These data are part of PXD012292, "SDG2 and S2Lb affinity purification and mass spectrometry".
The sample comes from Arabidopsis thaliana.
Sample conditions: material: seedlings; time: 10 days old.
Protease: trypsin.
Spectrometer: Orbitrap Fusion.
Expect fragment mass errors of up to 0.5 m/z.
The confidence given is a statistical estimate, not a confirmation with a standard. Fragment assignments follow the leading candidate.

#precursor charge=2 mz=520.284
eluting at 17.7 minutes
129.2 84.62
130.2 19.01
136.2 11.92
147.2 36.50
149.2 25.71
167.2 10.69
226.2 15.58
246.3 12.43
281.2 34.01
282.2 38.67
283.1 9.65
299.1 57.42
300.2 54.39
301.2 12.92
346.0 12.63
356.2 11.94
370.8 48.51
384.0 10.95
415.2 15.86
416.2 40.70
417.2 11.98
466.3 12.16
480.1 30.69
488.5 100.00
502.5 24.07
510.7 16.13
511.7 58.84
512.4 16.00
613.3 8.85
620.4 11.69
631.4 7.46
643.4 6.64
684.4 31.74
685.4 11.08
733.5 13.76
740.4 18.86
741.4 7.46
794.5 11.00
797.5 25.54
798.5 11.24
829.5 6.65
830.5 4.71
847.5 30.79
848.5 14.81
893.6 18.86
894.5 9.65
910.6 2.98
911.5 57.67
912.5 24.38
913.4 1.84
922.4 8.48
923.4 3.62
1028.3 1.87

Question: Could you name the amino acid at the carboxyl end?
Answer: The residue is lysine (K).

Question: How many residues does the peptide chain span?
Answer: Length: 9 residues.

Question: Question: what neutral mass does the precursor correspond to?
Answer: Using (m/z − 1.00728) × 2, the mass is 1038.553 Da.

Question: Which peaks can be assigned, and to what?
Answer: y1+ at 147.2, y2+ at 246.3, y4+ at 466.3, y5+ at 613.3, y6+ at 684.4, y7+ at 797.5, y8+ at 911.5, b3+ at 356.2, b6+ at 631.4, b7+ at 794.5, b8+ at 893.6, y1-H2O+ at 129.2, b2-NH3+ at 226.2, prec-H2O++ at 511.7, imm. Y at 136.2, y6+ M+1 at 685.4, y7+ M+1 at 798.5, y8+ M+1 at 912.5

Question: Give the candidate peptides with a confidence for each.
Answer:
* KNIAM[Oxidation]GYVK (prob. 99%)